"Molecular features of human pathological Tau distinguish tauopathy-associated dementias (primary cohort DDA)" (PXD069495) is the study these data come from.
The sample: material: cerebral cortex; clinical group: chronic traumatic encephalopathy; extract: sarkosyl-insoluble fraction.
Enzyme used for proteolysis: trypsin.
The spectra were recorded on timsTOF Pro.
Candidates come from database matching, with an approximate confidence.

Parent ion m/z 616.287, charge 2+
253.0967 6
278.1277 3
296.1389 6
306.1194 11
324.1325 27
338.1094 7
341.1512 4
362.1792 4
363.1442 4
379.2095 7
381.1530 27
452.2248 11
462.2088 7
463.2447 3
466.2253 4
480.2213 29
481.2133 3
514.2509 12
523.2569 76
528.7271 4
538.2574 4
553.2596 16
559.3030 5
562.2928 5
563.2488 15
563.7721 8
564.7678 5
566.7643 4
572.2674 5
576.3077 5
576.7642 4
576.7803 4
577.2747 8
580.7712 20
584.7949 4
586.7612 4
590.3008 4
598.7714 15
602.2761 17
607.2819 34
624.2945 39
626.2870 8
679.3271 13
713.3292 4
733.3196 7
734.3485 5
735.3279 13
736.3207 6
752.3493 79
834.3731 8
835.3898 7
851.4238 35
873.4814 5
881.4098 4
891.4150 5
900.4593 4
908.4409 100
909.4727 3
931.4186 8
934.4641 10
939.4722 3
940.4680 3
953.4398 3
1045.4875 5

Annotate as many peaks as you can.
296.1389 is a3, 306.1194 is b3-H2O, 324.1325 is b3, 362.1792 is y3-NH3, 363.1442 is b4-H2O, 379.2095 is y3, 381.1530 is b4, 452.2248 is a5, 462.2088 is b5-H2O, 480.2213 is b5, 523.2569 is y9++, 553.2596 is y4, 580.7712 is y10++, 607.2819 is prec-H2O++, 624.2945 is y5, 679.3271 is b7, 735.3279 is y6-NH3, 752.3493 is y6, 851.4238 is y7, 891.4150 is y8-NH3, 908.4409 is y8, 1045.4875 is y9

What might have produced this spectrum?
ADHGVQAC[+71.0371]FGR (prob. 99%)

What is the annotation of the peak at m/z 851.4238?
The signal at m/z 851.4238 is annotated y7: the last 7 residues (VQACFGR), charge 1+.

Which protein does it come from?
Guanine nucleotide-binding protein G(i) subunit alpha-2 (GNAI2, P04899), residues 133 to 143.